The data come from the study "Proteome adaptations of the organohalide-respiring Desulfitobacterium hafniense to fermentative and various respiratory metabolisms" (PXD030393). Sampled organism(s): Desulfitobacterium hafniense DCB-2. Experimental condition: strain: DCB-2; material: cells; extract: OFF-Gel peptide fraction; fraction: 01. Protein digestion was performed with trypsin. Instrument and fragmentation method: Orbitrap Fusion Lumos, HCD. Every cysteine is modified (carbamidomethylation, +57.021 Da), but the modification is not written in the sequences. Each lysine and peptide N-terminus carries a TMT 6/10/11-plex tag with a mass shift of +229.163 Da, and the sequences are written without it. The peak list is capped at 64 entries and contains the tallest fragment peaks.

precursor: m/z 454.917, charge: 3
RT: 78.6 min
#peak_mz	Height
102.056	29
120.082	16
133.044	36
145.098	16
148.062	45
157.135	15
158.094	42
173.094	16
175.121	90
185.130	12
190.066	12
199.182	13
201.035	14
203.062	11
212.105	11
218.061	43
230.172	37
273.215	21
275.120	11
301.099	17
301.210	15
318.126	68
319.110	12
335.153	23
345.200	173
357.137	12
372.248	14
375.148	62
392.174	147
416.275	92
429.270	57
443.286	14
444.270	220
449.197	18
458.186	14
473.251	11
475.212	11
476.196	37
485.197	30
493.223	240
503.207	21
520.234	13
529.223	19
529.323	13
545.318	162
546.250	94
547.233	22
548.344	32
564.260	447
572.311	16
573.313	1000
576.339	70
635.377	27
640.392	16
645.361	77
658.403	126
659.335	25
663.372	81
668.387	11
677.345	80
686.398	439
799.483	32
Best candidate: DVELIATGCR
Reliability: 99%
Formula: C54[13C]4H100N15[15N]O19S; Calculated monoisotopic mass: 1361.7176 Da; Explained intensity: 85%; Cleavages seen: 9 of 9; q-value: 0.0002; Precursor neutral mass: 1361.729 Da; Order taken from the database: none
Ion assignments: y(1) 175.121, y(2) 335.153, y(3) 392.174, y(4) 493.223, y(5) 564.260, y(6) 677.345, b(1) 345.200, b(2) 444.270, b(3) 573.313, b(4) 686.398, b(5) 799.483, y(1)-NH3 158.094, y(2)-NH3 318.126, y(3)-NH3 375.148, y(4)-H2O 475.212, y(4)-NH3 476.196, y(5)-H2O 546.250, y(5)-NH3 547.233, y(6)-H2O 659.335, b(4)-H2O 668.387, a(2) 416.275, a(3) 545.318, a(4) 658.403, int AT-CO 145.098, int IA-CO 157.135, int AT 173.094, int IA 185.130, int GC-CO 190.066, int GC 218.061, int TGC-H2O 301.099, int TGC 319.110, immonium E 102.056, immonium C(cam) 133.044, intact tag 230.172